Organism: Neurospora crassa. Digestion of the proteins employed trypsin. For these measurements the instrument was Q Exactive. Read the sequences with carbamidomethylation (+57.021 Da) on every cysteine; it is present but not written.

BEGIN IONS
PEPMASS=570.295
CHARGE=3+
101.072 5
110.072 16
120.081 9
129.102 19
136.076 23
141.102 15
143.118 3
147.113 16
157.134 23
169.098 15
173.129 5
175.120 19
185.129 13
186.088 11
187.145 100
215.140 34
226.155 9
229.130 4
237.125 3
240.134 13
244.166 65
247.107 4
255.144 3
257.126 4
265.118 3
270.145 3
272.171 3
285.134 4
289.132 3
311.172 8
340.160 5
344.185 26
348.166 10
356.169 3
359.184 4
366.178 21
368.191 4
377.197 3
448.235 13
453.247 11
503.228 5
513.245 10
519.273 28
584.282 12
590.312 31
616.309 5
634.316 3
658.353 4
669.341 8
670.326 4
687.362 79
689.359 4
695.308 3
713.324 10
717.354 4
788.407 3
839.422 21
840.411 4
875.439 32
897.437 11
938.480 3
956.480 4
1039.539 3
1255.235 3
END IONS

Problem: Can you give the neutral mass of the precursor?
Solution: The m/z less the proton mass (1.00728), all multiplied by 3, is 1707.863 Da.

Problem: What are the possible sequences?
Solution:
  TLAGGAYTVSTPAAAAMR [firm, 99%]

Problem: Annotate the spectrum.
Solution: 187.145 [a2], 687.362 [y7], 215.140 [b2], 875.439 [y9], 590.312 [y6], 519.273 [y5], 344.185 [y7^2+], 157.134 [int LA-CO], 136.076 [Y immonium], 175.120 [y1], 169.098 [int PA], 141.102 [int PA-CO], 240.134 [int PAA], 448.235 [y4], 185.129 [int LA], 453.247 [b6-H2O], 186.088 [int AGG], 311.172 [int PAAA], 616.309 [b7-H2O], 717.354 [b8-H2O], 359.184 [y3-H2O], 247.107 [int YT-H2O], 257.126 [int AGGA], 237.125 [int YT-CO], 289.132 [y2-NH3], 270.145 [int TPA], 788.407 [y8], 634.316 [b7], 377.197 [y3], 265.118 [int YT]

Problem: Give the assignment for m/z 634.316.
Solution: At m/z 634.316 the ion is b7, which denotes the first 7 residues (TLAGGAY), charge 1+.